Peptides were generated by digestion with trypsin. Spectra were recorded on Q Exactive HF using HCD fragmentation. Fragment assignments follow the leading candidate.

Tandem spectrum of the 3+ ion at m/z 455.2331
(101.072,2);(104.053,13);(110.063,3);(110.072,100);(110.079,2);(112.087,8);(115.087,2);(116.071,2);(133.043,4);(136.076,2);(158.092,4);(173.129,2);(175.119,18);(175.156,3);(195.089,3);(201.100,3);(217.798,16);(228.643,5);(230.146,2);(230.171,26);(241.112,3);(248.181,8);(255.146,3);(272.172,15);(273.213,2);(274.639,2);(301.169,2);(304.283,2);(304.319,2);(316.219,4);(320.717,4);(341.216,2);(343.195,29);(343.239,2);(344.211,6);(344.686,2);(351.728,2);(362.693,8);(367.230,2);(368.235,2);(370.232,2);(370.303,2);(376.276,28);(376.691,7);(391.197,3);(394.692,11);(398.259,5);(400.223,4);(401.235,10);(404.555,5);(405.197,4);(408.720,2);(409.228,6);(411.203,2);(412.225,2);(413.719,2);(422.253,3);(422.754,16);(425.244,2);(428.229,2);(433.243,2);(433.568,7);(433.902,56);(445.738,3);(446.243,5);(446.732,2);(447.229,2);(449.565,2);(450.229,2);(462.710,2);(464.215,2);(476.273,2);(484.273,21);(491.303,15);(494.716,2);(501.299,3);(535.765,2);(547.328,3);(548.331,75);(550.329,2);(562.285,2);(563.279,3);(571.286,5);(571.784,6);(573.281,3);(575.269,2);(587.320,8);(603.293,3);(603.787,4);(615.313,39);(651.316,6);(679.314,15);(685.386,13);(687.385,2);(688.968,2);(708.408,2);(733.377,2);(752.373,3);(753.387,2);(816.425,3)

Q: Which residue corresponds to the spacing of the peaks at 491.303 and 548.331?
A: The residue mass of glycine (G) is 57.021, which matches the gap of 57.028.

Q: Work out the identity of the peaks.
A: 376.276 -> y1 +K[TMT6plex] | 491.303 -> y2 +D | 548.331 -> y3 +G | 685.386 -> y4 +H | 343.195 -> y4^2 | 816.425 -> y5 +M | 408.720 -> y5^2 | 344.211 -> b1 +[TMT6plex]-N | 401.235 -> b2 +G | 679.314 -> b4 +M[Oxidation]M | 494.716 -> b7^2 +HGD | 484.273 -> b3-CH4SO | 615.313 -> b4-CH4SO | 752.373 -> b5-CH4SO | 316.219 -> a1 | 651.316 -> a4 | 433.902 -> prec-CH4SO^3 | 449.565 -> prec-NH3^3 | 195.089 -> internal HG | 104.053 -> imm(M) | 110.072 -> imm(H) | 230.171 -> tag ion

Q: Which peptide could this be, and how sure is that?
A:
1. [TMT6plex]-NGM[Oxidation]MHGDK[TMT6plex] (95%)

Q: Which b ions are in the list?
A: b1, b2, b4 and b7.

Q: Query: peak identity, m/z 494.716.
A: It is b7^2 at m/z 494.716: the first 7 residues (NGMMHGD), charge 2+.

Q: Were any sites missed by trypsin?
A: No missed cleavages.